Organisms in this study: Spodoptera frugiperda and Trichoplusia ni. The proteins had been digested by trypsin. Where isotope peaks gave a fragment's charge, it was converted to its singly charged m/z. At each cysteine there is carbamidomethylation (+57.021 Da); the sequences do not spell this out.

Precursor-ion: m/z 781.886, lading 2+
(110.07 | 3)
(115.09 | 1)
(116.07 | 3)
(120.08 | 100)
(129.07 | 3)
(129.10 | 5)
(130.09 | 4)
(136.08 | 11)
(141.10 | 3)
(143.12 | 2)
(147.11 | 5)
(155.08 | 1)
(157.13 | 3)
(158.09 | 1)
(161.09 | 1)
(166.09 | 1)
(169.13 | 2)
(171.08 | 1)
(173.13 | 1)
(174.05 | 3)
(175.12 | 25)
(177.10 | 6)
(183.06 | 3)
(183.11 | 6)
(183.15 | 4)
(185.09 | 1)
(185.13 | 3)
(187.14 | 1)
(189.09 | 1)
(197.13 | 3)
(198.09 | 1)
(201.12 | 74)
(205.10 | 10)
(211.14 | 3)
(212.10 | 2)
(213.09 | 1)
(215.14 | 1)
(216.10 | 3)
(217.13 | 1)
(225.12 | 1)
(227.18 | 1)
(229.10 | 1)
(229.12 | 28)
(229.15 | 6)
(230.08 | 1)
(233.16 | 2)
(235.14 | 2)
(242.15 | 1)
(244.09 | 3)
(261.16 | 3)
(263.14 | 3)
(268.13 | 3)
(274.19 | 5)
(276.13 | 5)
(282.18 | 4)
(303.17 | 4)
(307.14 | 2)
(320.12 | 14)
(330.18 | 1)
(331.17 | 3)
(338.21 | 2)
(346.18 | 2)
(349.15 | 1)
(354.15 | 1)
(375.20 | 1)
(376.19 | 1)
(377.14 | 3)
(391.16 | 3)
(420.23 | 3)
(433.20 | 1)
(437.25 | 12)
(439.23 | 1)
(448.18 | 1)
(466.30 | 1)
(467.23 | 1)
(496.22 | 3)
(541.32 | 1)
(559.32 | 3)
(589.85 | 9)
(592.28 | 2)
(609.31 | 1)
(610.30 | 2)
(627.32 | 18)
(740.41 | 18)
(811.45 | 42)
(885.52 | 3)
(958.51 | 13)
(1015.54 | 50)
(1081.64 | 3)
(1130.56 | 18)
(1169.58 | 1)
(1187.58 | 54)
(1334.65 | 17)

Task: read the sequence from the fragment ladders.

From precursor m/z 781.886 and charge 2+, the neutral mass comes to 1561.757 Da.

y series, read from the C-terminus, beginning at water plus a proton (19.018):
y1 175.12: +156.10 = R
y2 274.19: +99.07 = V
y3 437.25: +163.06 = Y
y4 627.32: +190.07 = W(+3.99)
y5 740.41: +113.09 = L/I
y6 811.45: +71.04 = A
y7 958.51: +147.06 = F
y8 1015.54: +57.03 = G
y9 1130.56: +115.02 = D
y10 1187.58: +57.02 = G
y11 1334.65: +147.07 = F
From: last y ion; to: whole peptide (MH+); difference: 228.11 = a gap that fits D + L/I, or E + V (order open)

The b ladder begins at 1.007 (a proton) and is read from the N-terminus:
b2 229.12: +228.11 = a gap that fits D + L/I, or E + V, or M + P (order open)
b3 376.19: +147.07 = F
b4 433.20: +57.01 = G

Sequence with mass gaps: [gap 228.11]FGDGFALW(kyn)YVR. L = Leu or Ile.

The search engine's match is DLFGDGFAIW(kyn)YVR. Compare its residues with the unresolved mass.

228.11 = DL (calculated 228.111)
The whole peptide comes to 1561.757 Da, against 1561.757 measured.

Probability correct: 90%
Peak labels:
immonium F	120.08
immonium Y	136.08
internal AI-28	157.13
y1-17	158.09
y1	175.12
internal FG-28	177.10
internal AI	185.13
a2	201.12
internal FG	205.10
b2	229.12
internal GDG	230.08
internal LF-28	233.16
internal YV-28	235.14
internal LF	261.16
internal YV	263.14
y2	274.19
internal GFA	276.13
internal FGD	320.12
internal W(kyn)Y	354.15
internal AIW(kyn)	375.20
b3	376.19
internal FGDG	377.14
internal DGFA	391.16
y3-17	420.23
b4	433.20
y3	437.25
internal IW(kyn)Y	467.23
y4-18	609.31
y4	627.32
y5	740.41
y6	811.45
y7	958.51
y8	1015.54
y9	1130.56
y10-18	1169.58
y10	1187.58
y11	1334.65